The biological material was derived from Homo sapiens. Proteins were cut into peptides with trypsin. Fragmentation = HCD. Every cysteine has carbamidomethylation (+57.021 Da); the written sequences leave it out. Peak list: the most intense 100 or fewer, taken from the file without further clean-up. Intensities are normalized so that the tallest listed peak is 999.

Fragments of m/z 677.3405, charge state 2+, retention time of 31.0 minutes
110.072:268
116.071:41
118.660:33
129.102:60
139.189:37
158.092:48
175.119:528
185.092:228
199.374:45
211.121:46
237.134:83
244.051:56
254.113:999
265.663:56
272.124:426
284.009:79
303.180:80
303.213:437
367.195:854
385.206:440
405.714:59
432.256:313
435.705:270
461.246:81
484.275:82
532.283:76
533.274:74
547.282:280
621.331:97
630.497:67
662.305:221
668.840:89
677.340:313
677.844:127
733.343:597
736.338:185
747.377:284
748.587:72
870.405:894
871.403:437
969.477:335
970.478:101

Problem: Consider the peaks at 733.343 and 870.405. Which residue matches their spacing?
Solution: The interval measures 137.062 and matches histidine (H), residue mass 137.059.

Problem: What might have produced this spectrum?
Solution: (ac)-AASLVHADDEKR, probability 99%

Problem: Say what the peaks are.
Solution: immonium H (110.072), y1-NH3 (158.092), y1 (175.119), b2 (185.092), VH internal (237.134), b3-H2O (254.113), b3 (272.124), y2 (303.213), b4-H2O (367.195), b4 (385.206), y3 (432.256), y7++ (435.705), b5 (484.275), y9-NH3++ (533.274), y4 (547.282), b6 (621.331), y5 (662.305), prec++ (677.340), prec++ isotope (677.844), y6 (733.343), y7 (870.405), y7 isotope (871.403), y8 (969.477), y8 isotope (970.478)

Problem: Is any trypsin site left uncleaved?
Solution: 1, C-terminal to K11.